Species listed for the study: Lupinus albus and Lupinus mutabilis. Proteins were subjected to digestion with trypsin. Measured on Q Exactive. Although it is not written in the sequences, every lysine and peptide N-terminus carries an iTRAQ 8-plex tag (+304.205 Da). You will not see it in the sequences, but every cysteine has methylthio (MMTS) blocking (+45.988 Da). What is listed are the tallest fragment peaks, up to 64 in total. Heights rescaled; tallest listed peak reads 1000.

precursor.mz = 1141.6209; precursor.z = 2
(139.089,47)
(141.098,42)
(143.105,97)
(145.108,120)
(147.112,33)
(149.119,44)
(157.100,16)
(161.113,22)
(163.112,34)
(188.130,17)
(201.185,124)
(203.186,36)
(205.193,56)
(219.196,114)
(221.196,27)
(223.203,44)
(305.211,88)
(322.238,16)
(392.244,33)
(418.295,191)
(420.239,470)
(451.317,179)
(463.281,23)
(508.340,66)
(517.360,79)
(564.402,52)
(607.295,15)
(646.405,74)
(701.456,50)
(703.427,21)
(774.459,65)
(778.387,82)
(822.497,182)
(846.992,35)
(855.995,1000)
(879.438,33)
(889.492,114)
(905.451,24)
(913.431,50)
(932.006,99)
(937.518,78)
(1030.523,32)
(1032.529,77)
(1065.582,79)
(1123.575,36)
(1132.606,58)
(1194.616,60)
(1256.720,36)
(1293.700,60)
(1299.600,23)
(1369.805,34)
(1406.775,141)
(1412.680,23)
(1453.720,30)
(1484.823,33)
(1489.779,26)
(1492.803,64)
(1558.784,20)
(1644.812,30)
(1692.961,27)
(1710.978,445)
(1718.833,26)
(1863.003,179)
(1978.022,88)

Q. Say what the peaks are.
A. 451.317 y(1) +K; 564.402 y(2) +I; 701.456 y(3) +H; 1256.720 y(8); 1369.805 y(9) +I; 1484.823 y(10) +D; 1863.003 y(14); 932.006 y(14)(2+); 420.239 b(1) +D; 913.431 b(6); 1453.720 b(11); 1718.833 b(13) +QH; 392.244 a(1); 1132.606 prec-H2O(2+); 305.211 cleaved tag

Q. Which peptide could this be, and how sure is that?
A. DPSGHDINALEQHIK
Conf.: 0.99

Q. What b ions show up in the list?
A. b1, b6, b11 and b13.